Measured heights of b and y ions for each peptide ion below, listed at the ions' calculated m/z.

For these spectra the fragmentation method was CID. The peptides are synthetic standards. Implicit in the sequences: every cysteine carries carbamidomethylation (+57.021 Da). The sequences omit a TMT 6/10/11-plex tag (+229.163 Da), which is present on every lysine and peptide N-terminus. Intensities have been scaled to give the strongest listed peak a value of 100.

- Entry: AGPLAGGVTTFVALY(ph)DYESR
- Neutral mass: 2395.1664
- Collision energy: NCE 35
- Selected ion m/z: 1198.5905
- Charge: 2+
358.229  6 b2
391.194  3 y3
554.257  45 y4
568.366  23 b4
639.403  34 b5
669.284  14 y5
671.789  7 y10++
696.424  16 b6
722.313  12 y11++
753.446  49 b7
822.371  9 y13++
850.882  2 y14++
852.514  39 b8
879.393  7 y15++
912.313  30 y6
914.911  16 y16++
953.562  27 b9
971.453  11 y17++
1019.980  33 y18++
1025.398  57 y7
1048.490  10 y19++
1054.609  23 b10
1096.435  100 y8
1201.678  8 b11
1300.746  45 b12
1342.572  52 y10
1371.783  26 b13
1443.619  18 y11
1484.867  9 b14
1544.667  34 y12
1643.735  10 y13
1700.757  8 y14
1727.897  11 b15
1757.778  28 y15
1828.815  17 y16
1842.924  30 b16
1941.899  2 y17

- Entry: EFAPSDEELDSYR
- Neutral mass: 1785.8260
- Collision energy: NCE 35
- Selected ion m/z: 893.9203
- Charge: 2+
338.182  2 y2
359.213  31 b1
425.214  65 y3
506.281  50 b2
540.241  8 y4
557.238  8 y9++
577.318  77 b3
605.765  4 y10++
653.325  29 y5
674.371  2 b4
714.818  6 y12++
761.403  8 b5
782.368  19 y6
876.430  92 b6
911.411  67 y7
1005.473  19 b7
1026.438  4 y8
1113.469  4 y9
1134.515  29 b8
1210.522  100 y10
1247.599  12 b9
1281.559  25 y11
1362.626  73 b10
1428.628  38 y12
1449.658  6 b11
1612.722  6 b12

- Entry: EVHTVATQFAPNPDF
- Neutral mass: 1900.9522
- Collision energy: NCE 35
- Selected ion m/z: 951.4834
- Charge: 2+
359.213  2 b1
378.166  26 y3
458.281  3 b2
484.274  2 b7++
492.209  2 y4
548.303  9 b8++
589.262  42 y5
595.340  4 b3
621.838  15 b9++
657.356  31 b10++
660.299  15 y6
696.388  6 b4
705.883  1 b11++
762.904  27 b12++
795.456  16 b5
807.367  4 y7
811.430  5 b13++
866.493  14 b6
868.944  20 b14++
935.426  2 y8
967.541  4 b7
1036.473  2 y9
1095.600  15 b8
1107.510  3 y10
1242.668  31 b9
1313.705  100 b10
1524.801  9 b12

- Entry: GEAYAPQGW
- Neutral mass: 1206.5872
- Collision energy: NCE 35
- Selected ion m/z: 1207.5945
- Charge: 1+
416.234  17 b2
487.271  28 b3
558.267  2 y5
650.335  68 b4
721.372  100 b5
818.425  3 b6
946.483  19 b7
1003.505  16 b8